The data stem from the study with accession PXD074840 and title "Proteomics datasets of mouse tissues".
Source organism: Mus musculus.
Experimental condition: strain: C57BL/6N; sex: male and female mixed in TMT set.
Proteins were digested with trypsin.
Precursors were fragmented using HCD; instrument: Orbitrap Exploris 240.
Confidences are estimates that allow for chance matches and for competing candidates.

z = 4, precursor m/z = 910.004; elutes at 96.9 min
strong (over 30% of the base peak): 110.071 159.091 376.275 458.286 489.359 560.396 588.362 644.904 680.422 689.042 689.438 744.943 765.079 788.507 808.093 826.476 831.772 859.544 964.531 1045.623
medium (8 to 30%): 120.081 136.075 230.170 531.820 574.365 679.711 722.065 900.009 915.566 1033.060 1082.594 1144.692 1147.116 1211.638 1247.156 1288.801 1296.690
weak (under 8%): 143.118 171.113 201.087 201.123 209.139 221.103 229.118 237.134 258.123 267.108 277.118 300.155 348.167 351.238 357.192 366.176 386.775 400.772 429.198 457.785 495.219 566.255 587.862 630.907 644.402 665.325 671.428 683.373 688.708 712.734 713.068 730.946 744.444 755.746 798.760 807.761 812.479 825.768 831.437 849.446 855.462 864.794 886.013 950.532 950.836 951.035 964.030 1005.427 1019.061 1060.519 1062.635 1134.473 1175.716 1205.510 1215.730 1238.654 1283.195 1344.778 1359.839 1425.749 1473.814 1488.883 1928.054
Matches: {"(+229.16)-K(+229.16)NVDFLIAEYFEHVEEAVWAVEALK(+229.16)": "almost certain, 99%"}
Modifications: a TMT 6/10/11-plex tag on the N-terminus, a TMT 6/10/11-plex tag on K1 and a TMT 6/10/11-plex tag on K25 | Chemical formula: C163[13C]12H265N34[15N]3O46 | Monoisotopic mass: 3635.9848 Da | Backbone bonds with an ion: 23 of 24 | Protein: Betaine--homocysteine S-methyltransferase 1 (Bhmt, O35490) | Location: 151-175 | Order not shown by the fragments: K1-N2
Marked peaks: 110.07 immonium H | 744.94 b9++ | 964.53 b12++ | 689.44 y4 | 376.28 y1 | 808.09 b16+++ | 458.29 b4++ | 560.40 y3 | 689.04 b13+++ | 788.51 y5 | 588.36 b6++ | 644.90 b7++ | 1045.62 y7 | 859.54 y6 | 159.09 immonium W | 489.36 y2 | 831.77 b17+++ | 826.48 b10++ | 765.08 b15+++ | 680.42 b8++ | 531.82 b5++ | 1247.16 b17++ | 120.08 immonium F | 722.07 b14+++ | 900.01 b11++ | 230.17 intact tag | 136.08 immonium Y | 1033.06 b13++ | 1211.64 b16++ | 1296.69 b18++ | 915.57 b4 | 1144.69 y8 | 1082.59 b14++ | 1147.12 b15++ | 1288.80 b7 | 1175.72 b6 | 1473.81 y11 | 671.43 y4-H2O | 258.12 int. WA | 229.12 int. VE | 1215.73 y9 | 1488.88 b9 | 237.13 int. HV | 143.12 int. AV-CO | 366.18 int. EHV | 495.22 int. EHVE | 267.11 int. EH | 1062.64 b5 | 1928.05 b12 | 209.14 int. HV-CO | 1359.84 b8 | 300.16 int. EAV | 864.79 b18+++ | 357.19 int. AVW | 171.11 int. AV | 1344.78 y10 | 400.77 b3++ | 201.12 int. VE-CO | 348.17 int. EHV-H2O | 351.24 b2++ | 277.12 int. FE | 201.09 int. AE | 429.20 int. VEEA